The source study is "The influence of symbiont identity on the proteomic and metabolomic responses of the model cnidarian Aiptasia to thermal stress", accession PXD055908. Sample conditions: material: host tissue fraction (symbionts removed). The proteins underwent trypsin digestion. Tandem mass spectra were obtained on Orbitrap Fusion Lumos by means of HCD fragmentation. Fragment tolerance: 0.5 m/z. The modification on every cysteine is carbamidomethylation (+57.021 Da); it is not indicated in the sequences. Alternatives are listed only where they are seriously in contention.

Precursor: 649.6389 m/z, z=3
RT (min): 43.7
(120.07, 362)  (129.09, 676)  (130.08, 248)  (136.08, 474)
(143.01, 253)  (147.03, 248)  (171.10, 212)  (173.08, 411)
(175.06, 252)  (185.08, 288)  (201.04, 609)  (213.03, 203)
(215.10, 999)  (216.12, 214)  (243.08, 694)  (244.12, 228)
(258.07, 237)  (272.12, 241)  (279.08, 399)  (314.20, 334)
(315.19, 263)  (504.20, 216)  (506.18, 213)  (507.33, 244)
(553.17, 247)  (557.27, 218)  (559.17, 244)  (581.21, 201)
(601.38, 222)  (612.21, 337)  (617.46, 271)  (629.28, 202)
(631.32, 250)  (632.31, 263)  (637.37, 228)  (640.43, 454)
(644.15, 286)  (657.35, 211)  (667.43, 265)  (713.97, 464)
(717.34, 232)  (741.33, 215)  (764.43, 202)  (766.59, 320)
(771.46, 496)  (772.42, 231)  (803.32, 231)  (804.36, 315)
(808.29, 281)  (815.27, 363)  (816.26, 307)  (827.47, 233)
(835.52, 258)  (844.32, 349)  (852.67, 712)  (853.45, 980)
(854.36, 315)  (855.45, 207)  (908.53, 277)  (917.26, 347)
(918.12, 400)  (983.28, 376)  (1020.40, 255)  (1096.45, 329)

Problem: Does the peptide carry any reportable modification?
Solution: Negative.

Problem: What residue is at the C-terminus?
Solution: Lysine, symbol K.

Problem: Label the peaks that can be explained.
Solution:
- a2, 215.10
- y14²⁺, 852.67
- b2, 243.08
- y1-H2O, 129.09
- y13²⁺, 771.46
- imm Y, 136.08
- y12²⁺, 713.97
- y8, 983.28
- y15²⁺, 917.26
- y5, 612.21
- y9, 1096.45
- y7, 854.36
- y15-H2O²⁺, 908.53
- y1, 147.03
- y7 iso1, 855.45

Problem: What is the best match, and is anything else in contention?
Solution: LEYDNSELENKYTNSK
Confidence in the match: 99%
Other contenders: none

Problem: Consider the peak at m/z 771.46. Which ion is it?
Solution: The peak at m/z 771.46 belongs to y13²⁺, i.e. the last 13 residues (DNSELENKYTNSK), charge 2+.